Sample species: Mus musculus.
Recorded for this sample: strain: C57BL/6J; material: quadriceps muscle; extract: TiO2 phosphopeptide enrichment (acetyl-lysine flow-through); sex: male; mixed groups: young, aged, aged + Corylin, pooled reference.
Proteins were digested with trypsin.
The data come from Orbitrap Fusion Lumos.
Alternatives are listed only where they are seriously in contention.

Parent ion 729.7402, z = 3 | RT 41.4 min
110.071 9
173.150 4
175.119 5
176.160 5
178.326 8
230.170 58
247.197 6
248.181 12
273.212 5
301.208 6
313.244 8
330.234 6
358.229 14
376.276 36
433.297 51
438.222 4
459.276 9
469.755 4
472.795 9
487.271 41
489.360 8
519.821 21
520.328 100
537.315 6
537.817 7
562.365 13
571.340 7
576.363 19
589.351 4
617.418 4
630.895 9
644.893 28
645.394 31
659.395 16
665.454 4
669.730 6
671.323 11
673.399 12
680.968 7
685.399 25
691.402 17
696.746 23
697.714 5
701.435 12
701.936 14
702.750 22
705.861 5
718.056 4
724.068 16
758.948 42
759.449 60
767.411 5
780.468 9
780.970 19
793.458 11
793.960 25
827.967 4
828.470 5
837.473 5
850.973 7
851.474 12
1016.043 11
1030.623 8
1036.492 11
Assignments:
376.28 y1 +K[+229.1629]
433.30 y2 +G
520.33 y3 +S
671.32 y4 +C[+47.9847]
1036.49 y7 +HLD
850.97 y11++
358.23 b1 +[+229.1629]-Q
487.27 b2 +E
519.82 b5++ +PPK[+229.1629]
576.36 b6++ +I
644.89 b7++ +H
701.44 b8++ +L
758.95 b9++ +D
330.23 a1
459.28 a2
724.07 parent-NH3+++
665.45 internal-PPK[+229.1629]I
110.07 imm H
230.17 tag ion
645.39 b7++ 13C
701.94 b8++ 13C
759.45 b9++ 13C
851.47 y11++ 13C
Interpretation: [+229.1629]-QEPPK[+229.1629]IHLDC[+47.9847]SGK[+229.1629] [good]
Mods: a TMT 6/10/11-plex tag on the N-terminus, a TMT 6/10/11-plex tag on K5, trioxidation on C10 and a TMT 6/10/11-plex tag on K13
Chemical formula: C86[13C]12H162N21[15N]3O29S
Theoretical neutral mass: 2186.1974 Da
Mass error: +0.6 ppm
Cleavages seen: 10 of 12
Source protein: Myosin-binding protein C, fast-type (Mybpc2, Q5XKE0)
Protein positions: 531-543
Taxon: Mus musculus
Measured neutral mass: 2186.199 Da